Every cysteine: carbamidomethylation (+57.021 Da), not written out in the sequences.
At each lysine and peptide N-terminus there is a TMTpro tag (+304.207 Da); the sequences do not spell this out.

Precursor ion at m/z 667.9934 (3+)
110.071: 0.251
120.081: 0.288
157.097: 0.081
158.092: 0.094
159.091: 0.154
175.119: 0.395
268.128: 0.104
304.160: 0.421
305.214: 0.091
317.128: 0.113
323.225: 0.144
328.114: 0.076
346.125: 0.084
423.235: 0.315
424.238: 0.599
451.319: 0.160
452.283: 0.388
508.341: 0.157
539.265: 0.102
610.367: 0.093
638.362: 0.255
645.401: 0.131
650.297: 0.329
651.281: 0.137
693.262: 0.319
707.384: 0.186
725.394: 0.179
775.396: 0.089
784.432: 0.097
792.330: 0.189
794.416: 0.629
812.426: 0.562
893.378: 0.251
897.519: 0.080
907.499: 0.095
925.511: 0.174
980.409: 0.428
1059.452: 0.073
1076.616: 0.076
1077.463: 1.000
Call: FWSSLPSTVCNDER (confident, 99%)
Monoisotopic mass: 2000.9587 Da
Error: -0.1 ppm
Matched intensity: 69%
Bond coverage: 11 of 13
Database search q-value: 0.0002
Organism: Rattus norvegicus
Precursor neutral mass: 2000.958 Da
Residues the ladder does not order: C10-D12
Peak labels: 120.08 imm F, 158.09 y1-NH3, 159.09 imm W, 175.12 y1, 304.16 y2, 305.21 intact tag, 452.28 b1, 610.37 a2, 638.36 b2, 693.26 y5, 707.38 b3-H2O, 725.39 b3, 784.43 a4, 792.33 y6, 794.42 b4-H2O, 812.43 b4, 893.38 y7, 897.52 a5, 907.50 b5-H2O, 925.51 b5, 980.41 y8, 1059.45 y9-H2O, 1077.46 y9

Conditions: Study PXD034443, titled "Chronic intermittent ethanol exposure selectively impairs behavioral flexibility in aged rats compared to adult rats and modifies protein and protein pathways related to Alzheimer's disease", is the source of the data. The sample under study is from Rattus norvegicus. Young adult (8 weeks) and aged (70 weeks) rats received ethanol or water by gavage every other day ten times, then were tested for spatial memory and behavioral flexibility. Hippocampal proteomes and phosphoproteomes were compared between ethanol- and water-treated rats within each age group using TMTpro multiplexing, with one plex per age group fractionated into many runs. Sample conditions: material: hippocampus; time: aged (70 weeks old at start); tmt mix: ethanol gavage and water gavage rats; fraction: 11. Proteins were cut into peptides with trypsin. Instrument used: Q Exactive HF.